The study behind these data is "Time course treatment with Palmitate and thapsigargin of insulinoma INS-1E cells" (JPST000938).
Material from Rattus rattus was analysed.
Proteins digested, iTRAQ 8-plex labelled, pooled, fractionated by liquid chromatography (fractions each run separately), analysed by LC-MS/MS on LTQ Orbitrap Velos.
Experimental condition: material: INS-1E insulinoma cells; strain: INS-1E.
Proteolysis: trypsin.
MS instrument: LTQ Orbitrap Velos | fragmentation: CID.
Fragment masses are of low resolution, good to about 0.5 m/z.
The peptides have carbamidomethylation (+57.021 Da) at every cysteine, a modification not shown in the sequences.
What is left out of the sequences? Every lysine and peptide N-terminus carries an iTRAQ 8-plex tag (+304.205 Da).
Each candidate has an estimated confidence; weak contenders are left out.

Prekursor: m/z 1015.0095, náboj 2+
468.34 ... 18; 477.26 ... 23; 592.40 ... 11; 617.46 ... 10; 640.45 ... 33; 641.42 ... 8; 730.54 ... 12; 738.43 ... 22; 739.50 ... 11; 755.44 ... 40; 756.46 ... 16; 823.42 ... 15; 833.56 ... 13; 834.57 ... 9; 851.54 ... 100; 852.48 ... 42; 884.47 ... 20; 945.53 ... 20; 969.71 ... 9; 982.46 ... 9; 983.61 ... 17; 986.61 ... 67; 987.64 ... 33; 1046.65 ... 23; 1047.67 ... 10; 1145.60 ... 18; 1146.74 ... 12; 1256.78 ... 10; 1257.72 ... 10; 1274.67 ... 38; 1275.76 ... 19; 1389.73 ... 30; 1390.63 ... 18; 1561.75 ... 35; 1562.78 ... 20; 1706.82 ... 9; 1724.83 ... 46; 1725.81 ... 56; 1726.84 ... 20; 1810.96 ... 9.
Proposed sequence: YGDDEVTNTLQVQSR, 99%
Mods: only the fixed ones
Cleavages seen: 8 of 14
Protein match: Rhotekin (Rtkn, Q6V7V2)
Precursor neutral mass: 2028.004 Da
What each peak is: 468.34 = b1, 617.46 = y5, 640.45 = b3, 641.42 = b3 isotope, 730.54 = y6, 738.43 = b4-NH3, 739.50 = b4-NH3 isotope, 755.44 = b4, 756.46 = b4 isotope, 884.47 = b5, 945.53 = y8, 983.61 = b6, 1046.65 = y9, 1047.67 = y9 isotope, 1145.60 = y10, 1146.74 = y10 isotope, 1256.78 = y11-H2O, 1257.72 = y11-NH3, 1274.67 = y11, 1275.76 = y11 isotope, 1389.73 = y12, 1390.63 = y12 isotope, 1561.75 = y14, 1562.78 = y14 isotope